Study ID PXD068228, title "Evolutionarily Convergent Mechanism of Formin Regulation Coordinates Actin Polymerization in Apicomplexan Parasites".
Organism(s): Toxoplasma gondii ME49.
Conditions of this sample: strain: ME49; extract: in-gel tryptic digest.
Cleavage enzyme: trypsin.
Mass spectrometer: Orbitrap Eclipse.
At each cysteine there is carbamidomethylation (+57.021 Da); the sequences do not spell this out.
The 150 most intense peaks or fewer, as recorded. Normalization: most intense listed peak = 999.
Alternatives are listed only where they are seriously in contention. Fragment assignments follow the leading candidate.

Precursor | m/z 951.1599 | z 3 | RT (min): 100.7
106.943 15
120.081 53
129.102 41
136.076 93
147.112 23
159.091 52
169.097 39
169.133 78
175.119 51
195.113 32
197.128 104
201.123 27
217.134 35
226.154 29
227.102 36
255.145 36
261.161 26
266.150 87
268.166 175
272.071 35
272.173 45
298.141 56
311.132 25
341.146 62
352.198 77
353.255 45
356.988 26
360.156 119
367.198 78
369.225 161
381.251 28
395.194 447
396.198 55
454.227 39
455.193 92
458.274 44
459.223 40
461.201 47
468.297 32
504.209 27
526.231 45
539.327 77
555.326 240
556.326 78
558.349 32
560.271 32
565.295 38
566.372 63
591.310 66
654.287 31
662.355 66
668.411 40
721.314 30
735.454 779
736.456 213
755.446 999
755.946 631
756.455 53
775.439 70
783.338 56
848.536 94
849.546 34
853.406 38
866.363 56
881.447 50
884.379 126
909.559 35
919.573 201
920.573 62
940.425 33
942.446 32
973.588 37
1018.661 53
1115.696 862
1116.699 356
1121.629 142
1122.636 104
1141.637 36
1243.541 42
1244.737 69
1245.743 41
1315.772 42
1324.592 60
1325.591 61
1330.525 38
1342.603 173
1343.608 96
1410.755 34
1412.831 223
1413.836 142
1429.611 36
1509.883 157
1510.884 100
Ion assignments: 175.12 is y1 +R, 272.17 is y2 +P, 369.23 is y3 +P, 468.30 is y4 +V, 539.33 is y5 +A, 735.45 is y7 +PV, 848.54 is y8 +I, 919.57 is y9 +A, 1115.70 is y11 +PV, 558.35 is y11^2+, 1244.74 is y12 +E, 1315.77 is y13 +A, 1412.83 is y14 +P, 1509.88 is y15 +P, 755.45 is y15^2+, 455.19 is b3 +YYQ, 526.23 is b4 +A, 654.29 is b5 +Q, 783.34 is b6 +E, 884.38 is b7 +T, 1243.54 is b10 +PFD, 1342.60 is b11 +V, 255.15 is y2-NH3, 352.20 is y3-NH3, 866.36 is b7-H2O, 1324.59 is b11-H2O, 169.10 is int(PA), 169.13 is int(VP-CO), 195.11 is int(PP), 197.13 is int(VP), 227.10 is int(EP), 266.15 is int(PPA), 268.17 is int(PVA), 298.14 is int(PAE), 360.16 is int(PFD), 381.25 is int(PVAI), 395.19 is int(PPAE), 459.22 is int(PFDV), 461.20 is int(TPFD), 565.30 is int(PAEPVA), 120.08 is F immonium, 136.08 is Y immonium, 396.20 is int(PPAE) iso1, 736.46 is y7 iso1, 755.95 is y15^2+ iso1, 849.55 is y8 iso1, 920.57 is y9 iso1, 1116.70 is y11 iso1, 1245.74 is y12 iso1, 1325.59 is b11-H2O iso1, 1343.61 is b11 iso1, 1413.84 is y14 iso1, 1510.88 is y15 iso1
Possible peptides:
* YYQAQETPFDVPPAEPVAIPVAVPPR (confidence 0.99)
Formula: C134H199N31O38 | Calculated mass: 2850.4592 Da | Error: -0.5 ppm | Share of listed intensity explained: 79% | Cleavages seen: 19 of 25 | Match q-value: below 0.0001 | From protein: Transmembrane protein (TGME49_305270, S8GG18) | Protein positions: 120-145 | Protein's organism: Toxoplasma gondii | Precursor neutral mass: 2850.458 Da